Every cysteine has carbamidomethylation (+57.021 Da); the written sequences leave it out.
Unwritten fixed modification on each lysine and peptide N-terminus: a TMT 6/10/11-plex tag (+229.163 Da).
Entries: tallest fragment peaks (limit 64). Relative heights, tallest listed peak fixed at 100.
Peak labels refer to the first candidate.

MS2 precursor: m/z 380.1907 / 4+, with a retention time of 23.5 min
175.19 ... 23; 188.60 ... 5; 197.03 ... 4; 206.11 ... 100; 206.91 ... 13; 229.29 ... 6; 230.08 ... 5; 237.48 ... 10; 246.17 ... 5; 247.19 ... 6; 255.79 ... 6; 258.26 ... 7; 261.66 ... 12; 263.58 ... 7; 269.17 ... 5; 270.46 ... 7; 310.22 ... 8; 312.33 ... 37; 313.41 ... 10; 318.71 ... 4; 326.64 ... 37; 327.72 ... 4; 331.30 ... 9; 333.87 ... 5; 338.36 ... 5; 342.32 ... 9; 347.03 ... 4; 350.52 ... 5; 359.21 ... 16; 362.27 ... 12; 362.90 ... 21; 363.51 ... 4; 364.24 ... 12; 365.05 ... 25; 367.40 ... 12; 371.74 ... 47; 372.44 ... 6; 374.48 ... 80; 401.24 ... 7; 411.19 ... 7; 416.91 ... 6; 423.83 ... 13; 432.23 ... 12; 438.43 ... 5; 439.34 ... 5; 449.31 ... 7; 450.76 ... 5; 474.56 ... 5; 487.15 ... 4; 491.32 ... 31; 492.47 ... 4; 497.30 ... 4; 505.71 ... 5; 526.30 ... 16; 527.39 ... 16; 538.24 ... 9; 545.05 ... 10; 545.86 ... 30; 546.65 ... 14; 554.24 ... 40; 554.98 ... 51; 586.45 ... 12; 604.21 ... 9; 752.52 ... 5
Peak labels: y1 175.19, y3^2+ 206.11, y2 312.33, b4^2+ 326.64, b2 401.24, b6^2+ 432.23, y4 526.30, b3 538.24, b8^2+ 554.24, b9^2+ 604.21, y6 752.52
Best hit: GNHNNPEDVHR [near certain, 99%]
Modifications: only the fixed ones
Elemental formula: C59[13C]4H97N22[15N]O21
Share of listed intensity explained: 32%
Bond coverage: 9 of 10
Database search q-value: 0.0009
Species: Paratrimastix pyriformis
Precursor neutral mass: 1516.734 Da

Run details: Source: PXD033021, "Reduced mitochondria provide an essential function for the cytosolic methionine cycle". In terms of species, the sample is from Paratrimastix pyriformis. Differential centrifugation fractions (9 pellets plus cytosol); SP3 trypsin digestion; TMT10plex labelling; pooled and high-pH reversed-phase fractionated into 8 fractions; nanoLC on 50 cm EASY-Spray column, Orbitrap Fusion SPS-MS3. Proteolysis was carried out with trypsin. MS instrument: Orbitrap Fusion | fragmentation: CID. Expect fragment mass errors of up to 0.5 m/z.